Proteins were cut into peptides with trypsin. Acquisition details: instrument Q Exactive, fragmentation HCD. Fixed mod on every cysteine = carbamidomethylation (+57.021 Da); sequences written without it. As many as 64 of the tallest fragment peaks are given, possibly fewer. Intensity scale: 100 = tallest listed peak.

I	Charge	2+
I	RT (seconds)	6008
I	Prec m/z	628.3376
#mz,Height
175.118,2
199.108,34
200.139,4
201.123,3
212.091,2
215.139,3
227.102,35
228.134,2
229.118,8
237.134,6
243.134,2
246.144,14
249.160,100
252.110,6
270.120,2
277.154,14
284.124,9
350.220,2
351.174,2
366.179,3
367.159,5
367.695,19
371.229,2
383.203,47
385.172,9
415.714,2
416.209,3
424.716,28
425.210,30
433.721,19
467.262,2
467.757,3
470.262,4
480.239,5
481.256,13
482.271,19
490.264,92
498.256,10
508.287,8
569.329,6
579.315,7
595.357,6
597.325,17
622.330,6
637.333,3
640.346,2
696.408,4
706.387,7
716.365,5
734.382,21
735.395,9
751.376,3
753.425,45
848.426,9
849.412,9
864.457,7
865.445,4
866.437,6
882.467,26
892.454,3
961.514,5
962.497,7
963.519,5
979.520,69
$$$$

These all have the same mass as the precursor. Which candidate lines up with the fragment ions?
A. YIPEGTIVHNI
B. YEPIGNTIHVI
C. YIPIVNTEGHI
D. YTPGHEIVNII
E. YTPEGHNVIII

A fits best. Count the b and y ions that match: 10 for A, 2 for B, 4 for C, 0 for D and 0 for E.

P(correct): 99%
Explained peaks:
  199.108 int. PE-CO
  215.139 int. TI
  227.102 int. PE
  228.134 y2-H2O
  229.118 y2-NH3
  237.134 int. VH
  246.144 y2
  249.160 a2
  252.110 int. HN
  277.154 b2
  284.124 int. PEG
  350.220 int. IVH
  366.179 y3-NH3
  371.229 int. GTIV
  383.203 y3
  385.172 int. PEGT
  481.256 y9-H2O++
  482.271 y4
  490.264 y9++
  498.256 int. PEGTI
  595.357 y5
  597.325 int. PEGTIV
  696.408 y6
  753.425 y7
  864.457 y8-H2O
  865.445 y8-NH3
  882.467 y8
  961.514 y9-H2O
  962.497 y9-NH3
  979.520 y9